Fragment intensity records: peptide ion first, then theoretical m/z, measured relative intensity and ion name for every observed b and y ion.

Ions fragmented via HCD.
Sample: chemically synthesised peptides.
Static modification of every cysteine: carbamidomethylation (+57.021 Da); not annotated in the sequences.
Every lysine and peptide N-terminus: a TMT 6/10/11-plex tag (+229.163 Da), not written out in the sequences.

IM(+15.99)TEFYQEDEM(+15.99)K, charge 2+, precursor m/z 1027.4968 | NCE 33
343.254:100 "b(1)" / 376.276:47 "y(1)" / 490.290:20 "b(2)" / 523.311:13 "y(2)" / 591.337:7 "b(3)" / 652.354:33 "y(3)" / 720.380:27 "b(4)" / 767.381:13 "y(4)" /
867.448:20 "b(5)" / 896.423:7 "y(5)" / 1024.482:7 "y(6)" / 1030.512:13 "b(6)" / 1158.570:7 "b(7)" / 1402.640:13 "b(9)"

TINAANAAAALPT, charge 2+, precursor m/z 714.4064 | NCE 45
120.066:1 "y(1)" / 217.118:89 "y(2)" / 330.202:1 "y(3)" / 331.218:21 "b(1)" / 444.302:21 "b(2)" / 558.345:56 "b(3)" / 629.382:100 "b(4)" / 814.462:46 "b(6)" /
885.499:21 "b(7)" / 956.536:14 "b(8)" / 1027.573:6 "b(9)"

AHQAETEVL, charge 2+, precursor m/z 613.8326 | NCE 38
132.102:8 "y(1)" / 231.170:14 "y(2)" / 301.207:11 "b(1)" / 319.185:77 "b(4)^2+" / 383.706:100 "b(5)^2+" / 434.230:55 "b(6)^2+" / 438.266:57 "b(2)" / 498.751:35 "b(7)^2+" /
566.325:34 "b(3)" / 637.362:23 "b(4)" / 766.405:20 "b(5)" / 867.452:7 "b(6)" / 996.495:14 "b(7)"

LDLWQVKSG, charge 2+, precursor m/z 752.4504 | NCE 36
343.254:29 "b(1)" / 458.281:100 "b(2)" / 520.329:39 "y(3)" / 571.365:36 "b(3)" / 619.398:25 "y(4)" / 671.418:24 "b(7)^2+" / 714.934:7 "b(8)^2+" / 747.456:25 "y(5)" /
757.445:23 "b(4)" / 885.503:26 "b(5)" / 933.536:18 "y(6)" / 984.572:12 "b(6)" / 1046.620:15 "y(7)" / 1161.646:9 "y(8)"

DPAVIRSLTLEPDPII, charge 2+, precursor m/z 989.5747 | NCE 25
342.239:8 "y(3)" / 345.197:25 "b(1)" / 554.318:10 "y(5)" / 612.355:1 "b(4)" / 648.398:1 "b(10)^2+" / 683.361:3 "y(6)" / 712.919:12 "b(11)^2+" / 761.446:1 "b(12)^2+" /
818.959:100 "b(13)^2+" / 867.485:2 "b(14)^2+" / 924.027:16 "b(15)^2+" / 1081.657:1 "b(8)" / 1295.788:1 "b(10)" / 1424.831:3 "b(11)" / 1633.952:2 "y(15)"

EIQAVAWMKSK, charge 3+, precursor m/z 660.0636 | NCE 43
359.213:100 "b(1)" / 376.276:45 "y(1)" / 410.786:6 "y(3)^2+" / 463.308:41 "y(2)" / 472.297:41 "b(2)" / 476.307:11 "y(4)^2+" / 569.346:10 "y(5)^2+" / 600.355:55 "b(3)" /
604.865:13 "y(6)^2+" / 671.393:59 "b(4)" / 689.918:6 "y(8)^2+" / 753.947:3 "y(9)^2+" / 758.442:3 "b(9)^2+" / 770.461:36 "b(5)" / 820.566:12 "y(3)" / 841.498:27 "b(6)" /
951.606:9 "y(4)" / 1027.577:6 "b(7)" / 1137.685:8 "y(5)" / 1158.618:3 "b(8)" / 1208.723:9 "y(6)" / 1307.791:4 "y(7)" / 1378.828:2 "y(8)"

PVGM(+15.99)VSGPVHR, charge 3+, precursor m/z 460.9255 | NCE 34
156.593:3 "y(2)^2+" / 175.119:40 "y(1)" / 254.653:24 "y(4)^2+" / 283.164:18 "y(5)^2+" / 312.178:15 "y(2)" / 326.680:15 "y(6)^2+" / 376.214:4 "y(7)^2+" / 411.246:11 "y(3)" /
426.291:13 "b(2)" / 478.243:2 "y(9)^2+" / 483.313:100 "b(3)" / 508.299:39 "y(4)" / 565.320:81 "y(5)" / 630.348:83 "b(4)" / 652.353:89 "y(6)" / 729.417:8 "b(5)" /
751.421:19 "y(7)" / 816.449:4 "b(6)" / 873.470:5 "b(7)"

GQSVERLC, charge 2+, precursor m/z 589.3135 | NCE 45
179.048:80 "y(1)" / 287.192:27 "b(1)" / 292.133:25 "y(2)" / 415.250:42 "b(2)" / 443.751:53 "b(6)^2+" / 448.234:38 "y(3)" / 502.282:100 "b(3)" / 577.276:11 "y(4)" /
601.351:63 "b(4)" / 676.345:9 "y(5)" / 730.393:57 "b(5)" / 763.377:11 "y(6)" / 891.435:7 "y(7)"

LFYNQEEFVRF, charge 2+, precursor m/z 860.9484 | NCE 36
322.187:10 "y(2)" / 343.254:100 "b(1)" / 421.256:13 "y(3)" / 490.323:60 "b(2)" / 568.324:30 "y(4)" / 653.386:30 "b(3)" / 697.367:27 "y(5)" / 767.429:27 "b(4)" /
778.409:10 "b(10)^2+" / 826.409:3 "y(6)" / 895.488:20 "b(5)" / 954.468:7 "y(7)" / 1024.530:27 "b(6)" / 1068.511:13 "y(8)" / 1153.573:27 "b(7)" / 1231.574:23 "y(9)" /
1300.641:10 "b(8)" / 1378.643:20 "y(10)"

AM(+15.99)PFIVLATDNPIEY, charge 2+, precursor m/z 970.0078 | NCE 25
311.124:14 "y(2)" / 448.243:18 "b(2)" / 521.261:100 "y(4)" / 635.304:15 "y(5)" / 692.364:10 "b(4)" / 805.448:53 "b(5)" / 904.516:99 "b(6)" / 1017.600:73 "b(7)" /
1088.638:69 "b(8)" / 1189.685:18 "b(9)" / 1304.712:15 "b(10)" / 1418.755:48 "b(11)"

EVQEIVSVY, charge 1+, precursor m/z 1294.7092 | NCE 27
359.213:8 "b(1)" / 458.281:11 "b(2)" / 586.340:15 "b(3)" / 715.382:53 "b(4)" / 828.466:83 "b(5)" / 927.535:100 "b(6)" / 1014.567:56 "b(7)" / 1113.635:35 "b(8)"